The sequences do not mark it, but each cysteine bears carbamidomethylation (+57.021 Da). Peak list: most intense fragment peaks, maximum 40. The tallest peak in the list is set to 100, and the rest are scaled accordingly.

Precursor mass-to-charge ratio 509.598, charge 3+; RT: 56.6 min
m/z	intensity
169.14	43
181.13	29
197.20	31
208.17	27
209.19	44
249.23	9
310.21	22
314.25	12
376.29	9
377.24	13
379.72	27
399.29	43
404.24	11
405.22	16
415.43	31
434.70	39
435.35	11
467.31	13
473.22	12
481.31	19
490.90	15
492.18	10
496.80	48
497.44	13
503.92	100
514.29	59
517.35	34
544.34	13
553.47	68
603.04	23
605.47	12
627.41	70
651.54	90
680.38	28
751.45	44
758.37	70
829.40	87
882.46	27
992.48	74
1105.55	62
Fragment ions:
| m/z | ion |
|---|---|
| 208.17 | b2-H2O+ |
| 314.25 | y5++ |
| 376.29 | b7-H2O++ |
| 379.72 | y6++ |
| 399.29 | y3+ |
| 404.24 | b4-H2O+ |
| 405.22 | b4-NH3+ |
| 415.43 | y7++ |
| 434.70 | y11+++ |
| 467.31 | y12+++ |
| 496.80 | y8++ |
| 503.92 | prec-H2O+++ |
| 514.29 | y4+ |
| 517.35 | b5-H2O+ |
| 544.34 | y9-H2O++ |
| 553.47 | y9++ |
| 603.04 | y10++ |
| 627.41 | y5+ |
| 651.54 | y11++ |
| 680.38 | b6-H2O+ |
| 751.45 | b7-H2O+ |
| 758.37 | y6+ |
| 829.40 | y7+ |
| 882.46 | b8-H2O+ |
| 992.48 | y8+ |
| 1105.55 | y9+ |
Match: QPPVLYAMLDHSR
Assignment confidence: 0.99
Alternative assignments: nothing close
Elemental formula: C68H107N19O19S
Monoisotopic mass: 1525.7711 Da
Matched intensity: 80%
Bonds covered: 10 of 12
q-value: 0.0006
Species: Pogona vitticeps
Observed mass: 1525.772 Da

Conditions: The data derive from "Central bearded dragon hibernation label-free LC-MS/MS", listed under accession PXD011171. Sample species: Pogona vitticeps. Proteolytic enzyme: trypsin. The instrument was Orbitrap Fusion Lumos. Fragment m/z values are accurate only to about 0.5.